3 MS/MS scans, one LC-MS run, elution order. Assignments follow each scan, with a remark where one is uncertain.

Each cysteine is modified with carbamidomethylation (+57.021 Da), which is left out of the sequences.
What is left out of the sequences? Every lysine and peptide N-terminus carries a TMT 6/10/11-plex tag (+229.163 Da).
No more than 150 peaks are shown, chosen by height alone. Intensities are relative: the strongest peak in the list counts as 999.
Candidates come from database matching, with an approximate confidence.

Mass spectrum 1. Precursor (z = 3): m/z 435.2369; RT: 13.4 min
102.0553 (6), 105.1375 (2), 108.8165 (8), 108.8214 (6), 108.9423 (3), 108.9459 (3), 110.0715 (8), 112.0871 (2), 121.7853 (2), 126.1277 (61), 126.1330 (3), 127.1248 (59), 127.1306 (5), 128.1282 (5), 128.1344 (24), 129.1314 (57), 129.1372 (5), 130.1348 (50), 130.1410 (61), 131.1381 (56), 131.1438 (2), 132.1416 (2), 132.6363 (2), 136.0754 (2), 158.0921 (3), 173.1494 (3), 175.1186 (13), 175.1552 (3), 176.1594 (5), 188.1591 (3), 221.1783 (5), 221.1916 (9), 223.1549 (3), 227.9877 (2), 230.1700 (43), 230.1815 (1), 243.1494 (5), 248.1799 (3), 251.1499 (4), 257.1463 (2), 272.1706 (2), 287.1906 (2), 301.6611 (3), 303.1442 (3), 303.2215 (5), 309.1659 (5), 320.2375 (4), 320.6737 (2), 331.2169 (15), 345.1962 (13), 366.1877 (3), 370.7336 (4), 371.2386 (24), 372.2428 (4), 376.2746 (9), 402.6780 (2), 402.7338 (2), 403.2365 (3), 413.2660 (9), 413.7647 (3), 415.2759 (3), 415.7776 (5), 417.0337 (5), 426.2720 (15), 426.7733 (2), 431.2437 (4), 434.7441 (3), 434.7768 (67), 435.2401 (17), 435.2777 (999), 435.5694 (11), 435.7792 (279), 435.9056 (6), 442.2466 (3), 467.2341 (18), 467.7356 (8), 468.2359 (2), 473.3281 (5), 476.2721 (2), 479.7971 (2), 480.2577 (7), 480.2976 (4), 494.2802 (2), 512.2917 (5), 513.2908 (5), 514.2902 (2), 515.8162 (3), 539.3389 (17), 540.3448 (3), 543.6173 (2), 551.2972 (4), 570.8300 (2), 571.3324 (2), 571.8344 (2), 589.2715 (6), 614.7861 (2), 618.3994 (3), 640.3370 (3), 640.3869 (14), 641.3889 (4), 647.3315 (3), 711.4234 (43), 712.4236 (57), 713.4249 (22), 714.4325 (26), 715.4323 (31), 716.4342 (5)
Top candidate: DYRPGDPVR, very low
Fragment matches: R-17 immonium = 112.0871; reporter ion = 126.1277; reporter ion = 126.1330; reporter ion = 127.1248; reporter ion = 127.1306; reporter ion = 128.1282; reporter ion = 128.1344; reporter ion = 129.1314; reporter ion = 129.1372; reporter ion = 130.1348; reporter ion = 130.1410; reporter ion = 131.1381; reporter ion = 131.1438; reporter ion iso1 = 132.1416; Y immonium = 136.0754; y1-17 = 158.0921; y1 = 175.1186; cleaved tag = 230.1700; y6(2+) = 320.6737; b1 = 345.1962; y3 = 371.2386; y3 iso1 = 372.2428; b6(2+) = 467.2341; b6(2+) iso1 = 467.7356; b6(2+) iso2 = 468.2359; y8(2+) = 480.2577; y6 = 640.3370; b3-17 = 647.3315

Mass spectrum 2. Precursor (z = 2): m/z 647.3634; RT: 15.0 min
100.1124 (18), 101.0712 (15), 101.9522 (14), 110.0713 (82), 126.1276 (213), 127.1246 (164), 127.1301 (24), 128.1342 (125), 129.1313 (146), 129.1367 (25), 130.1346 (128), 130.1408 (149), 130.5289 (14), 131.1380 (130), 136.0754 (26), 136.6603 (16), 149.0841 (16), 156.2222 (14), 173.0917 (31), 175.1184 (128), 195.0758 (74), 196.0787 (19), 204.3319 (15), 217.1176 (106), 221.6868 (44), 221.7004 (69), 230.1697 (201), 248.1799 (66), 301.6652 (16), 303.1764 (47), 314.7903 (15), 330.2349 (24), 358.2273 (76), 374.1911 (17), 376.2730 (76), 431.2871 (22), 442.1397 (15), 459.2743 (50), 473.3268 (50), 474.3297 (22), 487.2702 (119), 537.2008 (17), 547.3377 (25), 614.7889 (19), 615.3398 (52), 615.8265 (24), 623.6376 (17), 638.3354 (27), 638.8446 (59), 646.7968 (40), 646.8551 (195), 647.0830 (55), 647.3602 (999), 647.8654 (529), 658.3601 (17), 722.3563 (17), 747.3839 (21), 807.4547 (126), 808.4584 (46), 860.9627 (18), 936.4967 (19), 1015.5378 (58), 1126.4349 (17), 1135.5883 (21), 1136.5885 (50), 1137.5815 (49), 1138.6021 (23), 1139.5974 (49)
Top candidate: QEPYGNK, low
Fragment matches: Q immonium = 101.0712; reporter ion = 126.1276; reporter ion = 127.1246; reporter ion = 127.1301; reporter ion = 128.1342; reporter ion = 129.1313; reporter ion = 129.1367; reporter ion = 130.1346; reporter ion = 130.1408; reporter ion = 131.1380; Y immonium = 136.0754; cleaved tag = 230.1697; a1 = 330.2349; b1 = 358.2273; y1 = 376.2730; a2 = 459.2743; b2 = 487.2702; y3 = 547.3377; parent-17(2+) = 638.8446; parent(2+) = 647.3602; parent(2+) iso1 = 647.8654; b4 = 747.3839; y5 = 807.4547; y5 iso1 = 808.4584; y6 = 936.4967

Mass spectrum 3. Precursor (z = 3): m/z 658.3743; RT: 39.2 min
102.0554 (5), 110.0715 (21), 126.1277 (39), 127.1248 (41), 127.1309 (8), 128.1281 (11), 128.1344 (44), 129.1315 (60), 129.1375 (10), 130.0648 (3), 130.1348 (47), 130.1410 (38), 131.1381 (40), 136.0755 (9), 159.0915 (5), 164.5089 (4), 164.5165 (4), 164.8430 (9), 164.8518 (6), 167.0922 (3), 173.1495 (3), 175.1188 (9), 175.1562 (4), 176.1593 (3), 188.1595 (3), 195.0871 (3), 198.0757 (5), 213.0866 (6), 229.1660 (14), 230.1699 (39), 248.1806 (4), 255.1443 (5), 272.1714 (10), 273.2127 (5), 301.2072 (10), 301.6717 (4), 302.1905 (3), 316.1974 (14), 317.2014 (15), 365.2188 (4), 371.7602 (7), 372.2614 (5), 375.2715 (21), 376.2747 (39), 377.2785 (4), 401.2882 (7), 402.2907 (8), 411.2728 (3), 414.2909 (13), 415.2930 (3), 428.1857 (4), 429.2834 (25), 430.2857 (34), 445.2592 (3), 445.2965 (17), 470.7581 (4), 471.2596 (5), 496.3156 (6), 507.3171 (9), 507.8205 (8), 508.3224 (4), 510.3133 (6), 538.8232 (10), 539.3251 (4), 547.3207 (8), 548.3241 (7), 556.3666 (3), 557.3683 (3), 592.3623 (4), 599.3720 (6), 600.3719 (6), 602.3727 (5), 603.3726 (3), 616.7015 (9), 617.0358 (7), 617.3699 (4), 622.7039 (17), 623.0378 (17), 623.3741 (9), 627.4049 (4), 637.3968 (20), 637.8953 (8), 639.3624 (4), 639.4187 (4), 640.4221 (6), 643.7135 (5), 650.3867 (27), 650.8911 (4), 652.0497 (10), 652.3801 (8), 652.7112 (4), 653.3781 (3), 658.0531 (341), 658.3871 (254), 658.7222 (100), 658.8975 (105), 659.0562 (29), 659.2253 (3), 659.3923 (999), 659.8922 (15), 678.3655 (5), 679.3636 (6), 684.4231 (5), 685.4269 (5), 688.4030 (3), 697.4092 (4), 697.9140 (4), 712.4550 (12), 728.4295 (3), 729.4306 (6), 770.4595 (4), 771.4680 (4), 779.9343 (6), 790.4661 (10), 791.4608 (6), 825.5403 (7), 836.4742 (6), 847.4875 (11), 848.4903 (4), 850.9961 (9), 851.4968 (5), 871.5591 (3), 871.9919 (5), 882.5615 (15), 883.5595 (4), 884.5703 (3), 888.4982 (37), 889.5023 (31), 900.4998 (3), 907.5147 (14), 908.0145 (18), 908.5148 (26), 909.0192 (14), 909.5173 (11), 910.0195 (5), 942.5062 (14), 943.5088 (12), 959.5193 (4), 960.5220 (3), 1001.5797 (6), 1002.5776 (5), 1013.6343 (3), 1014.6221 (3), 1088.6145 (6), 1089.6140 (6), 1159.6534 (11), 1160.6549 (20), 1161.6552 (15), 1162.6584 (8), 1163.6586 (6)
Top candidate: unknown

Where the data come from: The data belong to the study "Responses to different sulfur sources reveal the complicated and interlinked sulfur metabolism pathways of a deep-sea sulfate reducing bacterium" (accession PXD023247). organism=Oceanidesulfovibrio marinus. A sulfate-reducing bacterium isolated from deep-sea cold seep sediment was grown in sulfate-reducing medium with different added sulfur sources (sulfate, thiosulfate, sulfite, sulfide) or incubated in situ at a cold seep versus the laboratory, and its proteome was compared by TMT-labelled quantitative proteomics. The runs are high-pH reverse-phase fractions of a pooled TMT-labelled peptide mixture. Conditions of this sample: run type: fraction series; strain: CS1; material: cells. Proteolysis was carried out with trypsin. The instrument was Q Exactive Plus, and the fragmentation method was HCD.